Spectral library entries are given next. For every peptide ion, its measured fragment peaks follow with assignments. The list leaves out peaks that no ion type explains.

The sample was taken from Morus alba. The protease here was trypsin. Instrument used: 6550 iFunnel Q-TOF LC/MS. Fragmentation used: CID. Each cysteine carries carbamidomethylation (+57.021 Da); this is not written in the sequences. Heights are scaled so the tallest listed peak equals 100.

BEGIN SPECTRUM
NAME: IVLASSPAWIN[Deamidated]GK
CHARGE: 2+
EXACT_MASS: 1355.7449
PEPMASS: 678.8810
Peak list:
72.079:36(imm(V)) 86.096:94(imm(L/I)) 185.163:43(a2)
213.159:100(b2) 319.160:32(y3) 326.241:34(b3)
397.278:55(b4) 432.252:18(y4) 572.795:40(y11++)
786.416:21(y7) 873.448:19(y8) 960.472:38(y9)
1031.513:26(y10) 1144.594:27(y11)
END SPECTRUM
How sure: very likely, 90%